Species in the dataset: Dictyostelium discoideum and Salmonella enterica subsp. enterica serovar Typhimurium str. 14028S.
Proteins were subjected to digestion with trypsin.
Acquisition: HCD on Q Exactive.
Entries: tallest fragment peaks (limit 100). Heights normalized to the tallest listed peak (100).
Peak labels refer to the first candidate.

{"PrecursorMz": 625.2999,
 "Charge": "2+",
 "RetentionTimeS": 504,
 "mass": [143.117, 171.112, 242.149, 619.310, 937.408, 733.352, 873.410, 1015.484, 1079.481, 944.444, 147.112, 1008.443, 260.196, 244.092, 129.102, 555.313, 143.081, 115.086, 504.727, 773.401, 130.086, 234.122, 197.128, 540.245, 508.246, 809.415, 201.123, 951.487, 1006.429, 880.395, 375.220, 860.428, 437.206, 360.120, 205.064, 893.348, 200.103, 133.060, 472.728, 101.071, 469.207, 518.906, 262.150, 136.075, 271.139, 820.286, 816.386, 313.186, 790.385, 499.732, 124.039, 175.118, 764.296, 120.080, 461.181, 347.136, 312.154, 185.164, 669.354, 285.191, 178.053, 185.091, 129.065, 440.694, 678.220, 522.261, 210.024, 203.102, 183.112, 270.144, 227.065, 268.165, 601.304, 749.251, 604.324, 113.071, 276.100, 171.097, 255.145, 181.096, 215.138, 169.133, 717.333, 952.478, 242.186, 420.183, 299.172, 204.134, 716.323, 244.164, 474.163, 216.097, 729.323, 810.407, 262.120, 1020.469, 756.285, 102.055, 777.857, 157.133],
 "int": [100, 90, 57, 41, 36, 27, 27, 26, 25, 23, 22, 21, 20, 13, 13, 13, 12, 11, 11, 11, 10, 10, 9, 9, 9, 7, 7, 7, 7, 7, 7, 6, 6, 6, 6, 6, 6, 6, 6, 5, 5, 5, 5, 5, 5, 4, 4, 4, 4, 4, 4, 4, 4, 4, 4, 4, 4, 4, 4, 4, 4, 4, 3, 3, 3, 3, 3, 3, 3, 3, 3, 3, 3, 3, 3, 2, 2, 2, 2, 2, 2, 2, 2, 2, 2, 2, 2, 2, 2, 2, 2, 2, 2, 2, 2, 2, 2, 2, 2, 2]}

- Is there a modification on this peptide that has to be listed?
  Yes. Modification list: oxidation on M6 and oxidation on M9.

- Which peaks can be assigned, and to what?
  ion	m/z
y1	147.112
y2	260.196
y3	375.220
y4	522.261
y5	619.310
y6	733.352
y7	880.395
y7 2+	440.694
y8	937.408
y8 2+	469.207
y9	1008.443
y9 2+	504.727
y10	1079.481
y10 2+	540.245
b2	171.112
b3	242.149
b4	313.186
y1-H2O	129.102
y1-NH3	130.086
y2-H2O	242.186
y5-CH4SO	555.313
y5-H2O	601.304
y6-CH4SO	669.354
y6-NH3	716.323
y7-CH4SO	816.386
y8-CH4SO	873.410
y8-CH4SO 2+	437.206
y9-CH4SO	944.444
y9-CH4SO 2+	472.728
y10-CH4SO	1015.484
y10-CH4SO 2+	508.246
a2	143.117
a4	285.191
AG-CO internal	101.071
AA-CO internal	115.086
AG internal	129.065
AA internal	143.081
AAG internal	200.103
GM(+15.99) internal	205.064
AGM(+15.99) internal	276.100
VAAG internal	299.172
AAGM(+15.99) internal	347.136
PM(+15.99)D internal	360.120
NPM(+15.99)D internal	474.163

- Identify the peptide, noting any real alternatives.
  AVAAGM(+15.99)NPM(+15.99)DLK (0.99)